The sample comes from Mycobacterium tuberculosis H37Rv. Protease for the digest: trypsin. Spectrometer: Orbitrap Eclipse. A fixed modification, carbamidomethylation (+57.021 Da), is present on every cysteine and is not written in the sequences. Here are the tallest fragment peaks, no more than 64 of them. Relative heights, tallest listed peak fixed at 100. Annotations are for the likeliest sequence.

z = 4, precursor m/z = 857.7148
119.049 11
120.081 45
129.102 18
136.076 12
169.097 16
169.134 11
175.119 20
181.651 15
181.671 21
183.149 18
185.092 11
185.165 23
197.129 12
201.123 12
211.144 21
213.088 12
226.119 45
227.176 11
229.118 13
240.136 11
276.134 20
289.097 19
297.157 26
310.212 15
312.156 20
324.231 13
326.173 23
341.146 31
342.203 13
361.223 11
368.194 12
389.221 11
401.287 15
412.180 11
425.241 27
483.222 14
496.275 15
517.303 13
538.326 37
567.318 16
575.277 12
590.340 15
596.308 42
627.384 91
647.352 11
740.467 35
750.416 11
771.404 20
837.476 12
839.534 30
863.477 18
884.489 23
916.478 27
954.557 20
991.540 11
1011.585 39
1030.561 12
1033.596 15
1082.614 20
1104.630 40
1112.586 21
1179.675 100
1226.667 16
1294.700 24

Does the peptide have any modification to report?
No, none to report.

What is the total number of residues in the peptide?
33 amino acid residues.

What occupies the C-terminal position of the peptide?
The residue is arginine (R).

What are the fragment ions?
175.119: y1+ +R; 401.287: y3+ +LI; 627.384: y5+ +PE; 740.467: y6+ +L; 839.534: y7+ +V; 954.557: y8+ +D; 1011.585: y9+ +G; 1082.614: y10+ +A; 1179.675: y11+ +P; 590.340: y11++; 1294.700: y12+ +D; 276.134: b3+ +AGF; 389.221: b4+ +I; 575.277: b6+ +AD; 771.404: b8+ +PV; 884.489: b9+ +I; 361.223: a4+; 169.097: internal-PA; 169.134: internal-PV-CO; 183.149: internal-LP-CO; 185.092: internal-DP-CO; 197.129: internal-PV; 201.123: internal-LD-CO; 211.144: internal-LP; 213.088: internal-DP; 226.119: internal-PQ; 227.176: internal-IL; 229.118: internal-LD; 297.157: internal-PQA; 310.212: internal-PVI; 312.156: internal-DPV; 326.173: internal-LDP; 341.146: internal-DPQ; 342.203: internal-ILD; 368.194: internal-PQAA; 412.180: internal-ADPQ; 425.241: internal-DPVI; 538.326: internal-PVILD; 596.308: internal-PQAALD; 120.081: imm F

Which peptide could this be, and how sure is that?
AGFIADPVILDLIEADPQAALDPAGDVLPELIR [confident]

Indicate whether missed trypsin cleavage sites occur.
Zero.

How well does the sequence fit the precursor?
Error in ppm: +0.4 (calculated m/z 857.7144).

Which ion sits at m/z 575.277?
That peak, m/z 575.277, is b6+: the first 6 residues (AGFIAD), charge 1+.

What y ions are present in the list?
y1, y3, y5, y6, y7, y8, y9, y10, y11 and y12.